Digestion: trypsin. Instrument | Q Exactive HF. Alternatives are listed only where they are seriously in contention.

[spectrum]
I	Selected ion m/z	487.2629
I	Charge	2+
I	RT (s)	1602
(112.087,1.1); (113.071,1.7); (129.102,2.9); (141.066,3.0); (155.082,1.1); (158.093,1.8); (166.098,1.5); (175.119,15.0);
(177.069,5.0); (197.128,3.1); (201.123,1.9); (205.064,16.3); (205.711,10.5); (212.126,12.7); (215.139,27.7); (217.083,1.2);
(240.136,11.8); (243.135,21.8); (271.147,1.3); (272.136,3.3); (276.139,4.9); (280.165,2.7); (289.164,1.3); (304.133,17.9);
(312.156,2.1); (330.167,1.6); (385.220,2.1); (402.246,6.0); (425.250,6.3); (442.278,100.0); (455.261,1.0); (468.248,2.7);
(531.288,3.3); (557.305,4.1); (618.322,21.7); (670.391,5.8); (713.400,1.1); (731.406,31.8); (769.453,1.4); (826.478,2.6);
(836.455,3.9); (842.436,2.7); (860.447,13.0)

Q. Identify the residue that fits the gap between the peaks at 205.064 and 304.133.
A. Delta = 99.069; match: valine (V) (residue mass 99.068).

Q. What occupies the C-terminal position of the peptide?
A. Arginine [R].

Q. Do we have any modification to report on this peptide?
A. Yes, it has oxidation on M1.

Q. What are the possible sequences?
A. M[+15.9949]GVIDPGLR
Estimated probability: 99%
Other possibilities: -

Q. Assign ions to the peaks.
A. {"175.119": "y1", "442.278": "y4", "557.305": "y5", "670.391": "y6", "769.453": "y7", "826.478": "y8", "205.064": "b2", "304.133": "b3", "158.093": "y1-17", "425.250": "y4-17", "141.066": "b2-64", "240.136": "b3-64", "468.248": "b5-64", "177.069": "a2", "276.139": "a3", "455.261": "prec-64^2", "155.082": "int(PG)", "112.087": "imm(R-17)"}

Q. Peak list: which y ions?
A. y1, y4, y5, y6, y7 and y8.

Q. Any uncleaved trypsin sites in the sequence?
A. No, none.

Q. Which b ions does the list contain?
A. b2 and b3.